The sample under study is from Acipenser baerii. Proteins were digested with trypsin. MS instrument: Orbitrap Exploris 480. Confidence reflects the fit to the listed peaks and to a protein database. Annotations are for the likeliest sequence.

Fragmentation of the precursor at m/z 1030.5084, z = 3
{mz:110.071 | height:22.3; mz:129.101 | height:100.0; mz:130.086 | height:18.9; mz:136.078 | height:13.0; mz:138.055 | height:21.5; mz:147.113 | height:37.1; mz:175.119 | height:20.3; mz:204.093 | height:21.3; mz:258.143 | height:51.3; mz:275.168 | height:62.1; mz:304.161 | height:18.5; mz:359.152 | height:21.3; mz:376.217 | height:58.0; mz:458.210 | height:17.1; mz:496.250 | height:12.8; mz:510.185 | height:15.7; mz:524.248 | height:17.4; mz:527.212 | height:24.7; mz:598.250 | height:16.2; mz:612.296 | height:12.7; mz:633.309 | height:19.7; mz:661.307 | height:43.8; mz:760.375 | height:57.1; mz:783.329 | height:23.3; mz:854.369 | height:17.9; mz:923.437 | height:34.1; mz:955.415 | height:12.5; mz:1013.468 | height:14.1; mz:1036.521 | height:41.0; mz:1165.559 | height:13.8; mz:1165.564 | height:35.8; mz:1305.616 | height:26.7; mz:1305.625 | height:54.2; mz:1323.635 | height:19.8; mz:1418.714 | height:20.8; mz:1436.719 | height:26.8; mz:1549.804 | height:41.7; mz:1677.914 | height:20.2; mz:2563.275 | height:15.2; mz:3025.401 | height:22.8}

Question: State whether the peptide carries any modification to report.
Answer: Yes. Mods: oxidation on M18 and trioxidation on C25.

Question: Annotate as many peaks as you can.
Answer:
147.113  y1 +K
275.168  y2 +Q
376.217  y3 +T
527.212  y4 +C[Trioxidation]
598.250  y5 +A
783.329  y7 +GQ
854.369  y8 +A
955.415  y9 +T
524.248  b5
661.307  b6 +H
760.375  b7 +V
923.437  b8 +Y
1036.521  b9 +L
1165.564  b10 +E
1323.635  b12 +GT
1436.719  b13 +L
1549.804  b14 +L
129.101  y1-H2O
130.086  y1-NH3
258.143  y2-NH3
510.185  y4-NH3
1305.625  b12-H2O
1418.714  b13-H2O
496.250  a5
633.309  a6
458.210  PNM[Oxidation]V internal
110.071  imm. H
136.078  imm. Y

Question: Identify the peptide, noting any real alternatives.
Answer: ALSDHHVYLEGTLLKPNM[Oxidation]VTAGQAC[Trioxidation]TQK
P(correct): 85%

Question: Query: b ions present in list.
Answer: b5, b6, b7, b8, b9, b10, b12, b13 and b14.

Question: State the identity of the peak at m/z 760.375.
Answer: m/z 760.375 corresponds to b7, i.e. the first 7 residues (ALSDHHV), charge 1+.

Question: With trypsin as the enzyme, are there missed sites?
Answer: Count: 0.

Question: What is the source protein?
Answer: Fructose-bisphosphate aldolase (EOD39_18694, A0A444V081, Acipenser ruthenus), residues 66 to 93.